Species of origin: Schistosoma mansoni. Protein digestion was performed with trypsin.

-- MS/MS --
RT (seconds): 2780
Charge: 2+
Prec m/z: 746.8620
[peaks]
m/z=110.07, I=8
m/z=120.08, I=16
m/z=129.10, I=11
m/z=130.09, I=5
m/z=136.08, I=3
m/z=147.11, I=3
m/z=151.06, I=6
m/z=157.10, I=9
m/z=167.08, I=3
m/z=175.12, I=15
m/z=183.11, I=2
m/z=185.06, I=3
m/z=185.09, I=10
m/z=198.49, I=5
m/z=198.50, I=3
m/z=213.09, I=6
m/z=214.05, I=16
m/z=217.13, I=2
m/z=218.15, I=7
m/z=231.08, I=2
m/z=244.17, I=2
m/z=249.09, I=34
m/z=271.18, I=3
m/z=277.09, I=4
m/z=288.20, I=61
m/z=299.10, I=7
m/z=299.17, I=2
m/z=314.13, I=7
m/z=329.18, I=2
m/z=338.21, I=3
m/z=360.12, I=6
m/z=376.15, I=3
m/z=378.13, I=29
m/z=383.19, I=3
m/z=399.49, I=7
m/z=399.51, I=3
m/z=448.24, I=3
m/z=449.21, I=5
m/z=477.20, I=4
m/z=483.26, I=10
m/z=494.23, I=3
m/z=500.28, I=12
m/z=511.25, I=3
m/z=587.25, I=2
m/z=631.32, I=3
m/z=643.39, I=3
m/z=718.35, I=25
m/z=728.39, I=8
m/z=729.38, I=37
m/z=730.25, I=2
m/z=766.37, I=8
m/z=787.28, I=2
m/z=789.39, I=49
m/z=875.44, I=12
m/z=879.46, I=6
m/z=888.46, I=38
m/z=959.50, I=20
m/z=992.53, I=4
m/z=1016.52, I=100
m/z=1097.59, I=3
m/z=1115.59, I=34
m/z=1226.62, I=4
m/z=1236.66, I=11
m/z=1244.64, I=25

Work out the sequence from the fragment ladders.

Since the precursor at m/z 746.8620 has charge 2+, its neutral mass is 1491.709 Da.

Stepping through the y ions from the C-terminus, beginning from water plus a proton (19.018):
y1 175.12: +156.10 = R
y2 288.20: +113.08 = L/I
y4 500.28: +212.08 = possibly D + P
y5 631.32: +131.04 = M
y6 718.35: +87.03 = S
y7 789.39: +71.04 = A
y8 888.46: +99.07 = V
y9 959.50: +71.04 = A
y10 1016.52: +57.02 = G
y11 1115.59: +99.07 = V
y12 1244.64: +129.05 = E
From the last y ion to the intact peptide (MH+): 248.08 = possibly M(+15.99) + T

b series, N-terminal end first, starting from the mass of a proton (1.007):
b2 249.09: +248.08 = possibly M(+15.99) + T
b3 378.13: +129.04 = E
b4 477.20: +99.07 = V

These singly charged ions give only part of the sequence: <248.08>EVGAVASM<212.08>LR. L = Leu or Ile.

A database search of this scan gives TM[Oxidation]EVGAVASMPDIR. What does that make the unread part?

248.08 Da is TM[Oxidation], whose residues add up to 248.083.
212.08 Da is PD, whose residues add up to 212.080.
Whole peptide: calculated 1491.706 Da, measured 1491.709.

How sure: 99%
Explained peaks:
m/z 175.12: y_1
m/z 288.20: y_2
m/z 500.28: y_4
m/z 631.32: y_5
m/z 718.35: y_6
m/z 789.39: y_7
m/z 888.46: y_8
m/z 959.50: y_9
m/z 1016.52: y_10
m/z 1115.59: y_11
m/z 1244.64: y_12
m/z 249.09: b_2
m/z 378.13: b_3
m/z 477.20: b_4
m/z 271.18: y_2-NH3
m/z 483.26: y_4-NH3
m/z 1097.59: y_11-H2O
m/z 1226.62: y_12-H2O
m/z 185.09: b_2-CH4SO
m/z 231.08: b_2-H2O
m/z 314.13: b_3-CH4SO
m/z 360.12: b_3-H2O
m/z 587.25: b_6-H2O
m/z 449.21: a_4
m/z 129.10: VG-CO internal
m/z 157.10: VG internal
m/z 213.09: PD internal
m/z 277.09: M[Oxidation]E internal
m/z 299.17: GAVA internal
m/z 329.18: AVAS internal
m/z 376.15: M[Oxidation]EV internal